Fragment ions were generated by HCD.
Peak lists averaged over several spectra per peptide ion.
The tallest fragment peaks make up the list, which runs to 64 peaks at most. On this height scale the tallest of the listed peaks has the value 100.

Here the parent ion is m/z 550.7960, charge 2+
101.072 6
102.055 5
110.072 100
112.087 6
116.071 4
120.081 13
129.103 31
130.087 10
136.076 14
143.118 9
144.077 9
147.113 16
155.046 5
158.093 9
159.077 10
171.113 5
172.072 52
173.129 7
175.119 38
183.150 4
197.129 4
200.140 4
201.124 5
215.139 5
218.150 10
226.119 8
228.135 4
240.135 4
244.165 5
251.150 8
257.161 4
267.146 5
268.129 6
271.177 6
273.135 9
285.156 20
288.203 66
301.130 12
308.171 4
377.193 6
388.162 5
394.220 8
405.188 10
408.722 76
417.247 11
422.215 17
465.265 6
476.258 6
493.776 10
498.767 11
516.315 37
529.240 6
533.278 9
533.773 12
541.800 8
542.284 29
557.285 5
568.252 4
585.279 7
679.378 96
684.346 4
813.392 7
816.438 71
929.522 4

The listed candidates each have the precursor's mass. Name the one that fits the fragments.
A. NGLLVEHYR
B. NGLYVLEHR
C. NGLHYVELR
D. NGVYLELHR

C, NGLHYVELR.

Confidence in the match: near certain
Fragment matches: 175.12 [y1] | 288.20 [y2] | 417.25 [y3] | 516.32 [y4] | 679.38 [y5] | 816.44 [y6] | 408.72 [y6 2+] | 929.52 [y7] | 465.27 [y7 2+] | 493.78 [y8 2+] | 172.07 [b2] | 285.16 [b3] | 422.22 [b4] | 585.28 [b5] | 684.35 [b6] | 813.39 [b7] | 158.09 [y1-NH3] | 271.18 [y2-NH3] | 155.05 [b2-NH3] | 267.15 [b3-H2O] | 268.13 [b3-NH3] | 405.19 [b4-NH3] | 568.25 [b5-NH3] | 144.08 [a2] | 257.16 [a3] | 394.22 [a4] | 557.29 [a5] | 542.28 [parent-NH3 2+] | 143.12 [int. GL-CO] | 171.11 [int. GL] | 251.15 [int. LH] | 273.14 [int. HY-CO] | 301.13 [int. HY] | 308.17 [int. GLH] | 529.24 [int. HYVE] | 102.06 [imm. E] | 110.07 [imm. H] | 112.09 [imm. R-NH3] | 136.08 [imm. Y]